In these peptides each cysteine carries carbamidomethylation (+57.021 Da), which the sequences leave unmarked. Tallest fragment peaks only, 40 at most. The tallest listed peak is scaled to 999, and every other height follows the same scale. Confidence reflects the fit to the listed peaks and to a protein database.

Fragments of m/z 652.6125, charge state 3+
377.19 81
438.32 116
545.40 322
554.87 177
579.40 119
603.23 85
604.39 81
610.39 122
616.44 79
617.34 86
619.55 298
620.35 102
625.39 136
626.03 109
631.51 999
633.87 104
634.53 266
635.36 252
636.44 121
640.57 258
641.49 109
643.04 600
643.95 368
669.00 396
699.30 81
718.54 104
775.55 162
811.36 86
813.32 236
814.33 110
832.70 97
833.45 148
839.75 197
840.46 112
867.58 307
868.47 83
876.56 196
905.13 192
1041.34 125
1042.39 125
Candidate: M[+15.9949]GSDNVVECHYESGTVR (99%)
Formula: C78H122N24O31S2
Mass error: +0.4 ppm
Explained intensity: 26%
Cleavages seen: 8 of 16
Observed mass: 1954.816 Da
Ion assignments: 554.87 y9++, 603.23 b6-NH3, 619.55 y10++, 669.00 y11++, 718.54 y12++, 775.55 y13++, 811.36 y7, 867.58 y15-H2O++, 876.56 y15++, 905.13 y16++

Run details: The sample is from Magallana gigas. enzyme=trypsin. Expect fragment mass errors of up to 0.5 m/z.